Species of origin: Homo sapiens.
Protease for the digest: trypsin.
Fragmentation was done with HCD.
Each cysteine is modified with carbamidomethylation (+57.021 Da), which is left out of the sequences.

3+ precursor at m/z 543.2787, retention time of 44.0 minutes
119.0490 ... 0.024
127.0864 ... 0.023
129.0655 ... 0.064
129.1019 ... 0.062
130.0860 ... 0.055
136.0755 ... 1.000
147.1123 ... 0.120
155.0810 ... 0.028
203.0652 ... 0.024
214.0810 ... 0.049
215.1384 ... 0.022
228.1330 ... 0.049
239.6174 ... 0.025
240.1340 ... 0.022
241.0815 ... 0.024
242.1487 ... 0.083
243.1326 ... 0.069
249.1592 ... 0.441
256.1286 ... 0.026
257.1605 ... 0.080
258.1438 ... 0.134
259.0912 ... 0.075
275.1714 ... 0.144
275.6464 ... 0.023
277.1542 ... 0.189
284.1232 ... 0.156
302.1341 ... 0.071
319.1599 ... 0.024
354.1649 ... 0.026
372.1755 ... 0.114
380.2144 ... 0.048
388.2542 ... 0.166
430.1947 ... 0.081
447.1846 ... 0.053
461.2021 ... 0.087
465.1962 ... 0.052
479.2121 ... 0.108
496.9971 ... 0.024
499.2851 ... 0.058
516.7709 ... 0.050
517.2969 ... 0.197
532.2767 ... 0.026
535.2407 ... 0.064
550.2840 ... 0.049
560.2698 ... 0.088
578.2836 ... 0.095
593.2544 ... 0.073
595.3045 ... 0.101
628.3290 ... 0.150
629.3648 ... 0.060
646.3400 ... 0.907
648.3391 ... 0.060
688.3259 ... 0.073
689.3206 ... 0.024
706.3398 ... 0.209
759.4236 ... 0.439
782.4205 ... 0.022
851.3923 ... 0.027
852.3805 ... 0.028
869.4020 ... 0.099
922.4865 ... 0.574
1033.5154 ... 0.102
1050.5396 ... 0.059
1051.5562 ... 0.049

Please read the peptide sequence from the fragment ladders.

The 3+ precursor at m/z 543.2787 corresponds to a neutral mass of 1626.814 Da.

Starting from water plus a proton (19.018), the y series reads from the C-terminus:
y1 147.1123: +128.0945 = K
y2 275.1714: +128.0591 = Q
y3 388.2542: +113.0828 = L/I
y4 517.2969: +129.0427 = E
y5 646.3400: +129.0431 = E
y6 759.4236: +113.0836 = L/I
y7 922.4865: +163.0629 = Y
y8 1050.5396: +128.0531 = Q
Final y -> MH+: 577.28 = a gap, not read here

The b ions, taken from the N-terminus, build up from a proton (1.007):
b2 277.1542: +276.1469 = a gap consistent with L/I + Y
b4 479.2121: +202.0579 = a gap consistent with A + M, or D + S
b5 578.2836: +99.0715 = V
b6 706.3398: +128.0562 = Q
b7 869.4020: +163.0622 = Y

From these steps alone: {276.1469}{202.0579}VQYLEELQK. Any L could be I.

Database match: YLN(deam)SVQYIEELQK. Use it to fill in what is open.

- YL: calculated 276.147, observed 276.1469
- N(deam)S: calculated 202.059, observed 202.0579
Its calculated mass is 1626.814 Da, and the precursor gives 1626.814.

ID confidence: 99%
Annotation:
ion	m/z
immonium Y	136.0755
y(5)	646.3400
y(7)	922.4865
a(2)	249.1592
y(6)	759.4236
b(6)	706.3398
y(4)	517.2969
b(2)	277.1542
y(3)	388.2542
internal-N(deam)SV-H2O	284.1232
y(5)-H2O	628.3290
y(2)	275.1714
y(2)-NH3	258.1438
y(1)	147.1123
internal-IEE	372.1755
b(4)	479.2121
y(8)-NH3	1033.5154
b(7)	869.4020
b(5)	578.2836
b(5)-H2O	560.2698
b(4)-H2O	461.2021
internal-LQ	242.1487
internal-N(deam)SVQ	430.1947
y(2)-H2O	257.1605
internal-EE	259.0912
b(6)-H2O	688.3259
internal-N(deam)SV	302.1341
internal-IE	243.1326
internal-YIEE	535.2407
y(1)-H2O	129.1019
y(8)	1050.5396
y(4)-H2O	499.2851
y(1)-NH3	130.0860
y(8)-H2O++	516.7709
internal-VQ	228.1330
a(5)	550.2840
y(6)++	380.2144
b(7)-NH3	852.3805
b(7)-H2O	851.3923
internal-IEE-H2O	354.1649
internal-N(deam)S	203.0652
internal-EE-H2O	241.0815
internal-IE-CO	215.1384